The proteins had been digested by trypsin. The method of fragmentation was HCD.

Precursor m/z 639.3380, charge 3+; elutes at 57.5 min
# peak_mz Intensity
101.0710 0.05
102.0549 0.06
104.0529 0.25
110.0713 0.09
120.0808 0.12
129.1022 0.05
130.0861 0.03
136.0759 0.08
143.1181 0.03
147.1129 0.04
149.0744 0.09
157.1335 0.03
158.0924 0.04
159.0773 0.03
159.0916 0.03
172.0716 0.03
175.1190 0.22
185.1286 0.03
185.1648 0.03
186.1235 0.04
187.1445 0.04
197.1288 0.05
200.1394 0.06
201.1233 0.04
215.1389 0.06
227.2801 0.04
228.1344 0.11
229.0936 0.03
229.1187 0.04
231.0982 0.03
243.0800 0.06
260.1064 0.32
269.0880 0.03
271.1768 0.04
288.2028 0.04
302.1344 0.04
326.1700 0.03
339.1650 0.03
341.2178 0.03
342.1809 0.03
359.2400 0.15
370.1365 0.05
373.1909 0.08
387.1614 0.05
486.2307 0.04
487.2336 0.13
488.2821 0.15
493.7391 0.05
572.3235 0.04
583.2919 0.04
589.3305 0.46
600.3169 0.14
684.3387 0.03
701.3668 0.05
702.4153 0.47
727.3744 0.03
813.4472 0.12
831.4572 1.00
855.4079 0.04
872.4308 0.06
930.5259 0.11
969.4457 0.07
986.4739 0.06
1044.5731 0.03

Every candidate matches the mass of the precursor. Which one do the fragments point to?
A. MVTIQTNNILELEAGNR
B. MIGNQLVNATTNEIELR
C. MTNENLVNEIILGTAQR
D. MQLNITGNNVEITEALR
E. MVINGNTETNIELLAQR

The answer is D. Matched fragment ions of the b and y series: 1 for A, 2 for B, 1 for C, 16 for D and 2 for E.

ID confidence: firm
Fragment assignments: 175.12 = y1 | 288.20 = y2 | 359.24 = y3 | 488.28 = y4 | 589.33 = y5 | 702.42 = y6 | 831.46 = y7 | 930.53 = y8 | 1044.57 = y9 | 260.11 = b2 | 373.19 = b3 | 487.23 = b4 | 600.32 = b5 | 701.37 = b6 | 872.43 = b8 | 986.47 = b9 | 158.09 = y1-NH3 | 271.18 = y2-NH3 | 813.45 = y7-H2O | 243.08 = b2-NH3 | 583.29 = b5-NH3 | 684.34 = b6-NH3 | 855.41 = b8-NH3 | 969.45 = b9-NH3 | 572.32 = a5 | 157.13 = int(AL-CO) | 159.08 = int(TG) | 172.07 = int(GN) | 185.13 = int(AL) | 187.14 = int(IT-CO) | 197.13 = int(IT-H2O) | 200.14 = int(LN-CO) | 201.12 = int(VE-CO) | 215.14 = int(IT) | 228.13 = int(LN) | 229.09 = int(NN) | 229.12 = int(VE) | 231.10 = int(TE) | 302.13 = int(TEA) | 341.22 = int(LNI) | 387.16 = int(TGNN) | 101.07 = immonium Q | 102.05 = immonium E | 104.05 = immonium M